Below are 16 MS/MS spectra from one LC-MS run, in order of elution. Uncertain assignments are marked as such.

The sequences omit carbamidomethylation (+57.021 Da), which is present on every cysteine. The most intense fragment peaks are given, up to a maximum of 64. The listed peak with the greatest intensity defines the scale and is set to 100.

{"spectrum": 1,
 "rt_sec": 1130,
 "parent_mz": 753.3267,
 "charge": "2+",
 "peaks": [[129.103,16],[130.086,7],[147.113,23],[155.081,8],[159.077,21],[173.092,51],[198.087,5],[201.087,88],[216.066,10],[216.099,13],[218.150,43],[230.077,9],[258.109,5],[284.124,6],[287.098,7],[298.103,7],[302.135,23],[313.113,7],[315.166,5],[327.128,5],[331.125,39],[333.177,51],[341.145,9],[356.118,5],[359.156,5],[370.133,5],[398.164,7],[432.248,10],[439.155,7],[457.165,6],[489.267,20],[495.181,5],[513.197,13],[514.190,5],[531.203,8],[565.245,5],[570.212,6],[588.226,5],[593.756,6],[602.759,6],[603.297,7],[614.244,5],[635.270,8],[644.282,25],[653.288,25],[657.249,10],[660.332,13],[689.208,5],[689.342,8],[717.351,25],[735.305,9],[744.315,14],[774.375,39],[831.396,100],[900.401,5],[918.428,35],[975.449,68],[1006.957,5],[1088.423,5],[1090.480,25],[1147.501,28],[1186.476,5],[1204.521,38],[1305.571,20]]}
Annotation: y1-H2O = 129.103, y1-NH3 = 130.086, y1 = 147.113, int TG = 159.077, a2 = 173.092, int TGG-H2O = 198.087, b2 = 201.087, int TGG = 216.099, y2 = 218.150, int GGD = 230.077, b3-H2O = 284.124, int GGDG = 287.098, b3 = 302.135, y3-H2O = 315.166, int TGGD = 331.125, y3 = 333.177, b4-H2O = 341.145, b4 = 359.156, b5-H2O = 398.164, y4 = 432.248, y5 = 489.267, b6-H2O = 513.197, b6 = 531.203, y14-H2O++ = 565.245, b7-H2O = 570.212, b7 = 588.226, y15-H2O++ = 593.756, y15++ = 602.759, y16-H2O++ = 644.282, y16++ = 653.288, b8-H2O = 657.249, y7 = 660.332, y8 = 717.351, prec-H2O++ = 744.315, y9 = 774.375, y10 = 831.396, y11 = 918.428, y12 = 975.449, y13 = 1090.480, y14 = 1147.501, y15 = 1204.521, y16 = 1305.571
Suggested sequence: AETGGDGSGGGGNGVDAK - confident, 99%

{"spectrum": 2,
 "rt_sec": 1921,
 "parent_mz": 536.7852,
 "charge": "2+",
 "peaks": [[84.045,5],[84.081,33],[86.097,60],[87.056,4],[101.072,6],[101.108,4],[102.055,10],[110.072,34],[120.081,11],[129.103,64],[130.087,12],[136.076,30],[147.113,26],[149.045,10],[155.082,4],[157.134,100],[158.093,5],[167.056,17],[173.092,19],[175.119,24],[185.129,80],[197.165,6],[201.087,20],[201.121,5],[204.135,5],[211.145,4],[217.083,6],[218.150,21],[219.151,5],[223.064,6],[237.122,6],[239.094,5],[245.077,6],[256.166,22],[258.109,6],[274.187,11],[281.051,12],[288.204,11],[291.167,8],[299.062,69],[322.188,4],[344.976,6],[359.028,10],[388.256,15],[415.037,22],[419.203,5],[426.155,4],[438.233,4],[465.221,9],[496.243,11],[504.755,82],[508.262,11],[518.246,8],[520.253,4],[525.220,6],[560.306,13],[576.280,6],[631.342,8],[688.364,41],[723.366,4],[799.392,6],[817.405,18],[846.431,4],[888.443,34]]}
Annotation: Imm-E-H2O = 84.045, Imm-K-NH3 = 84.081, Imm-L/I = 86.097, Imm-K = 101.108, Imm-E = 102.055, y1-H2O = 129.103, y1-NH3 = 130.087, y1 = 147.113, a2 = 157.134, int AE-CO = 173.092, b2 = 185.129, int AE = 201.087, y2-NH3 = 201.121, y2 = 218.150, b3 = 256.166, int AEG = 258.109, y4 = 388.256, y6 = 560.306, y7 = 631.342, y8 = 688.364, y9-H2O = 799.392, y9 = 817.405, y10 = 888.443
Suggested sequence: ALAEGAGDGIAK - confident, 99%

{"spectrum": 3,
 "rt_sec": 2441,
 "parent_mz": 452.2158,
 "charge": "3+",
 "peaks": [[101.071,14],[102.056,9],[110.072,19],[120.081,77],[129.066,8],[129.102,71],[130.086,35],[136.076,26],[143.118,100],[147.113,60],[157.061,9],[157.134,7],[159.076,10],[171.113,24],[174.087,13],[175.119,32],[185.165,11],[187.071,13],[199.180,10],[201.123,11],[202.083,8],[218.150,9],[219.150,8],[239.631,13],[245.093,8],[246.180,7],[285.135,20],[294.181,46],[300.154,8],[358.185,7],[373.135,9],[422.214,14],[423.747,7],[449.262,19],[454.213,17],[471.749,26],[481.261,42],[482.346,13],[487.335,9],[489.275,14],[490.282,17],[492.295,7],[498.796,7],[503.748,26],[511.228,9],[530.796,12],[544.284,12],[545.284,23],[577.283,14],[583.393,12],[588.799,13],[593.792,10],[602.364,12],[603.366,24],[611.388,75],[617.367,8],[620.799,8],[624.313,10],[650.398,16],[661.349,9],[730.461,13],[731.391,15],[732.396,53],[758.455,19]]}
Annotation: Imm-Q = 101.071, Imm-F = 120.081, a2 = 174.087, y1 = 175.119, b2 = 202.083, y3++ = 239.631, y6-CH4SO++ = 422.214, y6++ = 454.213, y7-CH4SO++ = 471.749, y7++ = 503.748, y8-CH4SO++ = 545.284, y8++ = 577.283, y9-CH4SO++ = 588.799, y9++ = 620.799
Suggested sequence: NSFVQWDM(ox)RR - confident, 99%

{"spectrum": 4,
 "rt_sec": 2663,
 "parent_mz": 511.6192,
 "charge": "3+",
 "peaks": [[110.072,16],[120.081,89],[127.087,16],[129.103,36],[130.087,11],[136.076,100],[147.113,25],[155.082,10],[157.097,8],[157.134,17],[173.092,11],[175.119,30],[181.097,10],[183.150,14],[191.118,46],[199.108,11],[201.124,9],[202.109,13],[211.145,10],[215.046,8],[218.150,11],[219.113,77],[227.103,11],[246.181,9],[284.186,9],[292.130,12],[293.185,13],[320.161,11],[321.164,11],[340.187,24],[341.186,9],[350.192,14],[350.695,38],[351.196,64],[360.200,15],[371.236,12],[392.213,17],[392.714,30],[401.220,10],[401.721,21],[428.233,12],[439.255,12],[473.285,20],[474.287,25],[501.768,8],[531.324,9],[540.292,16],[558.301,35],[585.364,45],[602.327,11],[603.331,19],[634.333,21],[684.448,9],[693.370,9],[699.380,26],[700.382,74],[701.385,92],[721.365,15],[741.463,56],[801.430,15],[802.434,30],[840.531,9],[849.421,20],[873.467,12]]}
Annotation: y1-H2O = 129.103, y1-NH3 = 130.087, Imm-Y = 136.076, y1 = 147.113, y2 = 246.181, y5++ = 293.185, b6-H2O = 540.292, b6 = 558.301, y5 = 585.364, a7 = 693.370, b7 = 721.365, b8 = 849.421
Suggested sequence: RVGGSTYQVPIEVK - fairly confident, 90%

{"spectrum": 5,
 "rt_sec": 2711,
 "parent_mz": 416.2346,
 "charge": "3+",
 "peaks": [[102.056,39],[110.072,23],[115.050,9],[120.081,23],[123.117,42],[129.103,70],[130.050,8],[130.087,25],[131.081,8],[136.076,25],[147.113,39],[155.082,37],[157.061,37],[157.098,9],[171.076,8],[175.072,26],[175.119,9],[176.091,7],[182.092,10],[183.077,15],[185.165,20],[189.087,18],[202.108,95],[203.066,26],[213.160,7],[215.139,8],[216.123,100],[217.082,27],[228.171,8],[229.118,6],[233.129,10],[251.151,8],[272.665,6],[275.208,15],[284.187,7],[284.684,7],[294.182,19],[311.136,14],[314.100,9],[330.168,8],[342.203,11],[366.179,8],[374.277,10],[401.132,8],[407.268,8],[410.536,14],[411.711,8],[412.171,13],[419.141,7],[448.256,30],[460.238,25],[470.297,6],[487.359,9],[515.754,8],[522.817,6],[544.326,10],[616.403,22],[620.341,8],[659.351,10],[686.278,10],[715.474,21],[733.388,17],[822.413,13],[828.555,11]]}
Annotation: Imm-E = 102.056, y1-H2O = 129.103, y1-NH3 = 130.087, y1 = 147.113, a2 = 175.072, b2 = 203.066, y2 = 275.208, y3 = 374.277, b4-H2O = 401.132, b4 = 419.141, y8-H2O++ = 470.297, y4 = 487.359, y9++ = 522.817, y5 = 616.403, y6 = 715.474, y7 = 828.555
Suggested sequence: SDSEIVELVKK - confident, 99%
Likely co-fragmented peptide: QAEPYDHLFK [z=3] - y2 = 294.182, y3 = 407.268, y4 = 544.326, y5 = 659.351, y6 = 822.413

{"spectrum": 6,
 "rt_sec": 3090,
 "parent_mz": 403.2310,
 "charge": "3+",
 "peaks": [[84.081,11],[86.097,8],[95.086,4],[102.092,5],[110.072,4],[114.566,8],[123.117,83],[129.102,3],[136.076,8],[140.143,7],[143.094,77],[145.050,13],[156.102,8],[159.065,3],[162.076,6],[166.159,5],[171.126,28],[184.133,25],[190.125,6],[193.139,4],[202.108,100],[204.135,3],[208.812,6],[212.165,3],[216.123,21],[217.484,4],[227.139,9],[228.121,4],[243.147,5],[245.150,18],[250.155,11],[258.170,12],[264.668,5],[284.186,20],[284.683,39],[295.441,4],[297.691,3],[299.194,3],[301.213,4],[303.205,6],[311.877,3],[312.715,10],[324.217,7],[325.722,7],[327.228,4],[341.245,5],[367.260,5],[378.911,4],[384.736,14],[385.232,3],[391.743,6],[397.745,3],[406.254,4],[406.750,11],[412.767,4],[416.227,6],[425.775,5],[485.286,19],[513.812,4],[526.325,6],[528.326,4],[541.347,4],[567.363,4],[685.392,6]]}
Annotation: Imm-K-NH3 = 84.081, Imm-L/I = 86.097, Imm-H = 110.072, y1-H2O = 129.102, y2 = 204.135, y7++ = 397.745
Suggested sequence: QDGIHILNIGK - tentative, 60%

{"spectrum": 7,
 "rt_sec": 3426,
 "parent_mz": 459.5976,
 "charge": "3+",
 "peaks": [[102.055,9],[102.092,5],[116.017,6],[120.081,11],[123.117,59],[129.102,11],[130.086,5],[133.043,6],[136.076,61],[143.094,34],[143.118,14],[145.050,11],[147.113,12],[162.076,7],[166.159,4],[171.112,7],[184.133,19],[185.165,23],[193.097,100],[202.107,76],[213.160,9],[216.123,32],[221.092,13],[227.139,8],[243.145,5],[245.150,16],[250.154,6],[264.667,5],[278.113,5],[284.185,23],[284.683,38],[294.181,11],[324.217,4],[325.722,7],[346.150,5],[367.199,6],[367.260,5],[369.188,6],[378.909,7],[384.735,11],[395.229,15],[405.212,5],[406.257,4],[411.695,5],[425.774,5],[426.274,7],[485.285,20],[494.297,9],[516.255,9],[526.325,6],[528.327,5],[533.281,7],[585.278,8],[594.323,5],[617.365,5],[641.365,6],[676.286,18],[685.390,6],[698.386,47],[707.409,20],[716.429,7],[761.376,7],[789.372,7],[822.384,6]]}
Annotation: y1-H2O = 129.102, y1-NH3 = 130.086, Imm-Y = 136.076, a2 = 143.118, y1 = 147.113, b2 = 171.112, b4-H2O = 367.199, y7-H2O++ = 406.257, y5 = 617.365, y6 = 716.429
Suggested sequence: VAVDYLVDNLKK - fairly confident, 90%
Likely co-fragmented peptide: GYGFVTFK [z=2] - b2 = 221.092, b3 = 278.113, y2 = 294.181, y3 = 395.229, y4 = 494.297, y5 = 641.365, y6 = 698.386

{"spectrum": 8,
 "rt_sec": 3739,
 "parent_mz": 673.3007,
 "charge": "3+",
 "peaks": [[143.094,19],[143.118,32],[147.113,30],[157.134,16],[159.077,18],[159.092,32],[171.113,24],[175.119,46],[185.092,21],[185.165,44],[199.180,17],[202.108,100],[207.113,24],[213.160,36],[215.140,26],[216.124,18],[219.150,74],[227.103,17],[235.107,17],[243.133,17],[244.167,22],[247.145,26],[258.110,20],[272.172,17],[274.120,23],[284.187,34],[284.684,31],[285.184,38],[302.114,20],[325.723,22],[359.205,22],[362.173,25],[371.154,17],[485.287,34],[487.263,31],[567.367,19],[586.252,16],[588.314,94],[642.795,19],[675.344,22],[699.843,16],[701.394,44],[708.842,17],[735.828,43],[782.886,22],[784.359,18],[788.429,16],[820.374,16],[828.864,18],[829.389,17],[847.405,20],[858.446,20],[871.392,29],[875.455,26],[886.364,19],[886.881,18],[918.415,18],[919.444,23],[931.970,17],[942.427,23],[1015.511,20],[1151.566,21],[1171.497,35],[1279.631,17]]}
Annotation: Imm-W = 159.092, y1 = 175.119, a2 = 219.150, b2 = 247.145, b3 = 362.173, y10++ = 586.252, y11++ = 642.795, y13++ = 735.828, y6 = 784.359, y14++ = 828.864, b7-H2O = 829.389, b7 = 847.405, y7 = 871.392, y8 = 942.427, y10 = 1171.497
Suggested sequence: VFDWGEINDASHDEVER - confident, 99%

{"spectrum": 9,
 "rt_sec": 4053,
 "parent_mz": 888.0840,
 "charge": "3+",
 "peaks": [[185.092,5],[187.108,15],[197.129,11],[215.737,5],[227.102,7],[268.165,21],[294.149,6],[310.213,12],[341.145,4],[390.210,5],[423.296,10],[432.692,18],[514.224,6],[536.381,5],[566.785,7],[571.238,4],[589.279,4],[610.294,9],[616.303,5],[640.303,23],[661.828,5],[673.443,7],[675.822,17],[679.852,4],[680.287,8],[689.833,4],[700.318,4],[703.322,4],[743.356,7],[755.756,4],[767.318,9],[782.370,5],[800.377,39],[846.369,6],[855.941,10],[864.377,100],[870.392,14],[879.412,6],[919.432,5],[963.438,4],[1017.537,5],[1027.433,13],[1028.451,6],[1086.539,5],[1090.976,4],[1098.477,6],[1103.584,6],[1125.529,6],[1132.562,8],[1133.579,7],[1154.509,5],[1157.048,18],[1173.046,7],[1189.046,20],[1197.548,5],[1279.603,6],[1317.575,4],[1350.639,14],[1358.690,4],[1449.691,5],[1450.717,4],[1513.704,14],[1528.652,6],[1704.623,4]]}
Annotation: b2 = 187.108, b3-H2O = 268.165, y2 = 294.149, int PVL = 310.213, int PVLL = 423.296, y8++ = 432.692, y9++ = 514.224, int PVLLI = 536.381, int PSGAEE = 571.238, int PVLLIH = 673.443, y6 = 680.287, y7-CH4SO = 703.322, y7 = 767.318, y8-CH4SO = 800.377, y8-H2O = 846.369, y8 = 864.377, y9-CH4SO = 963.438, y9 = 1027.433, y20++ = 1090.976, y10 = 1098.477, y22++ = 1189.046, y16 = 1704.623
Suggested sequence: VSVPVLLIHGGDDDM(ox)AYPSGAEEM(ox)K - fairly confident, 90%

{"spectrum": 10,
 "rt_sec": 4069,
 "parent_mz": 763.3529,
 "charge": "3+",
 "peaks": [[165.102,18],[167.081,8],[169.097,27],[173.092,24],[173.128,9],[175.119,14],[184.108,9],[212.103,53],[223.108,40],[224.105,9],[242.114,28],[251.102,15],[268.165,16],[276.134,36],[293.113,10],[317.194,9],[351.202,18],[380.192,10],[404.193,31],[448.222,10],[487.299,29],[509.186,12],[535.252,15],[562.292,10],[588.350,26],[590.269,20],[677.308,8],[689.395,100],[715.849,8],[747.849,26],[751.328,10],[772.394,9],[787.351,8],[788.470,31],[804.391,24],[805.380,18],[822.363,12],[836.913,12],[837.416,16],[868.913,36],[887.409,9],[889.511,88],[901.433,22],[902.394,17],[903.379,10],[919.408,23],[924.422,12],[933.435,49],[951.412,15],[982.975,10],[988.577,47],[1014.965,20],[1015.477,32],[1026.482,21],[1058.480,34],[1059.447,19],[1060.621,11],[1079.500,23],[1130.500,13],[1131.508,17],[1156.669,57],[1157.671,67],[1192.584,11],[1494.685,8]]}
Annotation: b2 = 173.092, b3-H2O = 242.114, y4 = 448.222, int SYEE = 509.186, y5 = 535.252, y14-CH4SO++ = 715.849, y14++ = 747.849, y7 = 751.328, y15-CH4SO++ = 772.394, y15++ = 804.391, y8 = 822.363, y16-CH4SO++ = 836.913, y16-CH4SO++ isotope = 837.416, y16++ = 868.913, y9-CH4SO = 887.409, y17-CH4SO++ = 901.433, y17-H2O++ = 924.422, y17++ = 933.435, y9 = 951.412, y18++ = 1014.965, y19-CH4SO++ = 1026.482, y19++ = 1058.480, y10 = 1079.500, y11 = 1192.584, y14 = 1494.685
Suggested sequence: ATSYEEICAAIKEASESGPM(ox)K - confident, 99%
Likely co-fragmented peptide: FQQWSQNPNPAVTVTTGIAAR [z=3] - y1 = 175.119, b2 = 276.134, y3 = 317.194, b3 = 404.193, y5 = 487.299, y6 = 588.350, b4 = 590.269, b5 = 677.308, y7 = 689.395, y9 = 889.511, b7 = 919.408, y10 = 988.577, b9 = 1130.500, y12 = 1156.669

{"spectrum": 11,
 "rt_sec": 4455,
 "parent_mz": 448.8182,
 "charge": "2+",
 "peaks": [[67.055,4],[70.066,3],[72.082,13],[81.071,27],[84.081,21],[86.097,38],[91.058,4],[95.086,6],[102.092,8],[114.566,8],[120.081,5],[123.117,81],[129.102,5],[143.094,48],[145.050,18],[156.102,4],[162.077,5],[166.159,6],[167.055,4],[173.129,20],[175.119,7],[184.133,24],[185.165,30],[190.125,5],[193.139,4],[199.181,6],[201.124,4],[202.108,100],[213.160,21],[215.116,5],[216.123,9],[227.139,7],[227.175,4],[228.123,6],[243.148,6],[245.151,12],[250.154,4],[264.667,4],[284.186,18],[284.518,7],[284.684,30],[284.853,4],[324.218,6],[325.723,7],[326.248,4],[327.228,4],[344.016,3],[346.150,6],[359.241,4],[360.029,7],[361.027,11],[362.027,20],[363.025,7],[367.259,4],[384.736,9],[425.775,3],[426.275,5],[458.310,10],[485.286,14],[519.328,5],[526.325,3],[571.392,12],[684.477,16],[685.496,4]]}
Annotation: Imm-V = 72.082, Imm-L/I = 86.097, y1 = 175.119, a2 = 185.165, b2 = 213.160, b3 = 326.248, y3 = 359.241, y4 = 458.310, y5 = 571.392, y6 = 684.477
Suggested sequence: VLLLVALR - confident, 98%

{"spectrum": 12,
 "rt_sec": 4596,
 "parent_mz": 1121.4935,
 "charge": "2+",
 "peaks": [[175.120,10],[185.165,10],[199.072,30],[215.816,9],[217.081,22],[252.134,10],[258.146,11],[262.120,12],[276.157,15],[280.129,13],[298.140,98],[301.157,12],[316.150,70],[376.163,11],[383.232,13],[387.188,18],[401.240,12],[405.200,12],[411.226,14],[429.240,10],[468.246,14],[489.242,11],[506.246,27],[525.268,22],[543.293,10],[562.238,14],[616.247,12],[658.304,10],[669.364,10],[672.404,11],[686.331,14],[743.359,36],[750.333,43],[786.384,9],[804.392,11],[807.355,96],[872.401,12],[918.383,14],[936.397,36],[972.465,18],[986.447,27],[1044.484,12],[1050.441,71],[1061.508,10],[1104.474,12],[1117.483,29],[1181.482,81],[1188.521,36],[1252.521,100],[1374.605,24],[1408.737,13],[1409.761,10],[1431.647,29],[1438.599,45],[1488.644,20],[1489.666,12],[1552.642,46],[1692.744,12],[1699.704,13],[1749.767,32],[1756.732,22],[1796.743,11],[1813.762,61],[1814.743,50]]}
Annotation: b2-H2O = 199.072, b2 = 217.081, y2-H2O = 258.146, int FN = 262.120, y2 = 276.157, b3-H2O = 298.140, b3 = 316.150, int GGFN = 376.163, y3-H2O = 387.188, a4 = 401.240, y3 = 405.200, b4-H2O = 411.226, b4 = 429.240, b5-H2O = 468.246, y4 = 506.246, b6-H2O = 525.268, y7-CH4SO = 743.359, y6 = 750.333, b8-H2O = 786.384, b8 = 804.392, y7 = 807.355, y8-CH4SO = 872.401, y8-H2O = 918.383, y8 = 936.397, b9-H2O = 972.465, y9-CH4SO = 986.447, b10-NH3 = 1044.484, y9 = 1050.441, b10 = 1061.508, y10-CH4SO = 1117.483, y10 = 1181.482, y11-CH4SO = 1188.521, y11 = 1252.521, y12-CH4SO = 1374.605, y12 = 1438.599, y13-CH4SO = 1488.644, y13 = 1552.642, y15-CH4SO = 1692.744, y14 = 1699.704, y15 = 1756.732, y16-NH3 = 1796.743, y16 = 1813.762
Suggested sequence: ESVIGGFNWAMNEGPM(ox)TEEK - confident, 99%

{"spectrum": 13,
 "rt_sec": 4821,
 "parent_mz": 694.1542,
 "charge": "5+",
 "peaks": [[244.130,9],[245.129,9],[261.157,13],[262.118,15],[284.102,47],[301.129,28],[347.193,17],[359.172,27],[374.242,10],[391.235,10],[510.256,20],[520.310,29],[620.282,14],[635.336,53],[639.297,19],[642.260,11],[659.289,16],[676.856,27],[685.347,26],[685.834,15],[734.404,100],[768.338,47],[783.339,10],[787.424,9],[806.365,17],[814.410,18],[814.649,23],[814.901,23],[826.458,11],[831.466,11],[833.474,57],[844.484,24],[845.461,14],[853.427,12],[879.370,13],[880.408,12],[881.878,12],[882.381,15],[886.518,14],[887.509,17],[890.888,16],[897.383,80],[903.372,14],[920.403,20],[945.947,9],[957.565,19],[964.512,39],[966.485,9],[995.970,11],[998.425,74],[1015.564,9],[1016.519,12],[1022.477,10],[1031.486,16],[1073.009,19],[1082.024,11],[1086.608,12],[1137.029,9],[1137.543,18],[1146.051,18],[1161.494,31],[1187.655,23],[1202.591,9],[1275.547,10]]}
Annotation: int QMV = 359.172, y5 = 520.310, y6 = 635.336, y7 = 734.404, y8 = 833.474, y9 = 964.512
Suggested sequence: VINDNFGIKEALMTTVHAM(ox)TATQMVVDGTSKK - doubtful, 30%; VINDNFGIKEALM(ox)TTVHAMTATQMVVDGTSKK - doubtful, 30%
Localization is not certain.
Likely co-fragmented peptide: WNPFNFNYTEEEYAEK [z=3] - b2 = 301.129, y3 = 347.193, y4 = 510.256, y5 = 639.297, b5 = 659.289, y6 = 768.338, b6 = 806.365, y7 = 897.383, b7 = 920.403, y8 = 998.425, y9 = 1161.494

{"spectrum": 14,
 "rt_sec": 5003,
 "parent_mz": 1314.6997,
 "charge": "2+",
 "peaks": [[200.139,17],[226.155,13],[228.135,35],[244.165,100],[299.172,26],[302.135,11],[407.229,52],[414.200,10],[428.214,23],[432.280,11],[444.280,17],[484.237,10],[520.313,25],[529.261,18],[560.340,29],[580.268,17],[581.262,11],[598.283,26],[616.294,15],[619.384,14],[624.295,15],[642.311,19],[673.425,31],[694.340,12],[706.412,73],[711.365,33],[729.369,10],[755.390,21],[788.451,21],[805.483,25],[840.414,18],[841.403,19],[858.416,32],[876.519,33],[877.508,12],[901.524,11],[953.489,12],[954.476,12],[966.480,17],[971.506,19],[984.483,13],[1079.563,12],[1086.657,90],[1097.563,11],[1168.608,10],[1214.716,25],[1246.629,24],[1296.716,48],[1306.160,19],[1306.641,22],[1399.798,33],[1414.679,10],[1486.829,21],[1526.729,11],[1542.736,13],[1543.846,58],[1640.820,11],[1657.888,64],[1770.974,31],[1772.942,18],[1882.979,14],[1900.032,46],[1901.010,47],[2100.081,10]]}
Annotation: a2 = 200.139, y2-H2O = 226.155, b2 = 228.135, y2 = 244.165, b3 = 299.172, int AET = 302.135, y3 = 407.229, int ELNG = 414.200, b4 = 428.214, y4 = 520.313, b5 = 529.261, b6-H2O = 598.283, b6 = 616.294, y5 = 619.384, y6 = 706.412, b7-H2O = 711.365, y7-NH3 = 788.451, y7 = 805.483, b8-H2O = 840.414, b8 = 858.416, y8 = 876.519, b9-H2O = 953.489, b9-NH3 = 954.476, b9 = 971.506, y10 = 1086.657, y11 = 1214.716, y13 = 1399.798, b14 = 1414.679, y14 = 1486.829, b15 = 1542.736, y15 = 1543.846, y16 = 1657.888, y17 = 1770.974, y18-NH3 = 1882.979, y18 = 1900.032
Suggested sequence: NLAETSIELNGSGQQPIAVSVLYPK - confident, 99%

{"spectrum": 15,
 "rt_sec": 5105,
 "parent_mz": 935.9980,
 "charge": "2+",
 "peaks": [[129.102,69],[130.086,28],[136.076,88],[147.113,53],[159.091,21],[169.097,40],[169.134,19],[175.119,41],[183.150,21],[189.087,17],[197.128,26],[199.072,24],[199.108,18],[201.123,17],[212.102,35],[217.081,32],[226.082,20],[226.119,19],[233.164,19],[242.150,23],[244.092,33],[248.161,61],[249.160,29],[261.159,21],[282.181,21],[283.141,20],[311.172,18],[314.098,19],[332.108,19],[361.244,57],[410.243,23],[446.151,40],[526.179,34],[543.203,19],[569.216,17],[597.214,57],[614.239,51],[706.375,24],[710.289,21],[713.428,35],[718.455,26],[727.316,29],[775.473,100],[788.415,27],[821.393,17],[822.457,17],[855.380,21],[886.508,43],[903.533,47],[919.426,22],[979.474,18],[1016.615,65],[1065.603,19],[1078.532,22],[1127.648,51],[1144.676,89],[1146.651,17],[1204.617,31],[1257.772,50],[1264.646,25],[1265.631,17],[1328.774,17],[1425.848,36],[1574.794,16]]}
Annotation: y1-H2O = 129.102, y1-NH3 = 130.086, y1 = 147.113, int PA = 169.097, a2 = 189.087, b2-H2O = 199.072, int NP = 212.102, b2 = 217.081, int FI-CO = 233.164, int IQ = 242.150, y2 = 248.161, int FI = 261.159, int PAI = 282.181, int NPA = 283.141, b3-H2O = 314.098, b3 = 332.108, y3 = 361.244, int PAIQ = 410.243, b4 = 446.151, b5-NH3 = 526.179, b5 = 543.203, b6-NH3 = 597.214, b6 = 614.239, b7-NH3 = 710.289, y13++ = 713.428, y6 = 718.455, b7 = 727.316, y7 = 775.473, b8 = 855.380, y8-NH3 = 886.508, y8 = 903.533, y9 = 1016.615, b10-H2O = 1078.532, y10-NH3 = 1127.648, y10 = 1144.676, y11 = 1257.772, y12 = 1328.774, y13 = 1425.848
Suggested sequence: DTDNPAIQLQGPFIITK - confident, 99%

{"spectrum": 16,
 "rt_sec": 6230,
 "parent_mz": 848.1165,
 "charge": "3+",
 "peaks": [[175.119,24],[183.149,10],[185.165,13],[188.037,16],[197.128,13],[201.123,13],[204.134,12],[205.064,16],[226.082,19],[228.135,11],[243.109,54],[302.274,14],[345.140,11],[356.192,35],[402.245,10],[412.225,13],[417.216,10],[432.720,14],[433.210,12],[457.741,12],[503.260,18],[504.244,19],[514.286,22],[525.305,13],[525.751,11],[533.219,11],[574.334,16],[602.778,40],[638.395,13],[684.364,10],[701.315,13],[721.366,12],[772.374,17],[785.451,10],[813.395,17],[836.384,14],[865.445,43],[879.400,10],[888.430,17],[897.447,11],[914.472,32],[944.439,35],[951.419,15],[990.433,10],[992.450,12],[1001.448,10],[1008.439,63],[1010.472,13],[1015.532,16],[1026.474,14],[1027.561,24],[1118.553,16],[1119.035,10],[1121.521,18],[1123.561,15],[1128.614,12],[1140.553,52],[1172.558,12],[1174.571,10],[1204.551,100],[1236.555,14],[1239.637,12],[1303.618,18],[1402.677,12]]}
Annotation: int VP = 197.128, int SL = 201.123, y2 = 204.134, b2-NH3 = 226.082, int LN = 228.135, b2 = 243.109, b3 = 356.192, y4 = 433.210, b4 = 503.260, y5 = 504.244, int PSLNL = 525.305, y11++ = 602.778, int PVEM(ox)EV = 701.315, b8-NH3 = 897.447, b8 = 914.472, y9 = 1008.439, b9 = 1027.561, y11-CH4SO = 1140.553, y11 = 1204.551, y12 = 1303.618, y13 = 1402.677
Suggested sequence: NQIFPSLNLLVVPVEM(ox)EVANDGK - confident, 99%
Likely co-fragmented peptide: GM(ox)PTSLWVSTTQDLGDDM(ox)TANLR [z=3] - y1 = 175.119, b2 = 205.064, y3 = 402.245, y5 = 574.334, y6 = 721.366, b8 = 888.430, y8 = 951.419, y10 = 1121.521, y11 = 1236.555

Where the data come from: Taxonomy: Ectocarpus siliculosus. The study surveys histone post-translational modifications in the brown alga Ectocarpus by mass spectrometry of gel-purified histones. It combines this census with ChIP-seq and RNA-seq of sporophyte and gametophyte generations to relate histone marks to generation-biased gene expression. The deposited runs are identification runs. Sample conditions: strain: Ec32; material: histones from isolated nuclei; extract: acid-extracted histones, SDS-PAGE gel band, protease digest. The protein sample was treated with trypsin for digestion. The fragmentation method was HCD, and the measurements were made on Q Exactive HF-X.